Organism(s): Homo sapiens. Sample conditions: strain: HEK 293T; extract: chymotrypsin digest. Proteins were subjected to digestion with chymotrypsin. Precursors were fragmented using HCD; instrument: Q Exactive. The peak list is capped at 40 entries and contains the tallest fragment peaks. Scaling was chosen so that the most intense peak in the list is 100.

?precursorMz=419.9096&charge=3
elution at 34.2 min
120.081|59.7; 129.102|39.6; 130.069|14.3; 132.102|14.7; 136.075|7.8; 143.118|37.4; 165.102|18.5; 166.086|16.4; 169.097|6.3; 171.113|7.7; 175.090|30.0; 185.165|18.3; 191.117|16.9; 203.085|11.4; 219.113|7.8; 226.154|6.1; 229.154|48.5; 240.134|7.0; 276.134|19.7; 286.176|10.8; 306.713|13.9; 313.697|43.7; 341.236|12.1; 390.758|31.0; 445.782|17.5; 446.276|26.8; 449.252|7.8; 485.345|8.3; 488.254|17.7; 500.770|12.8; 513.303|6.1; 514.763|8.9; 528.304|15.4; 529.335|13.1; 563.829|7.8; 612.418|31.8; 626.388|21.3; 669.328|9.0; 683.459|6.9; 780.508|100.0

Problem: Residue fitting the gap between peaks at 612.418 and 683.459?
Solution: Difference 71.041, in line with alanine (A) (residue mass 71.037).

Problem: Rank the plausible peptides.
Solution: {"MAFQPAPKVIR": "near certain, 99%"}

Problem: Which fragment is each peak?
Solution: 120.08 Imm-F; 175.09 a2; 203.09 b2; 306.71 y5²⁺; 390.76 y7²⁺; 446.28 y8-NH3²⁺; 612.42 y5; 683.46 y6; 780.51 y7

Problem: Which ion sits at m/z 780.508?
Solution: What appears at m/z 780.508 is y7, namely the last 7 residues (PAPKVIR), charge 1+.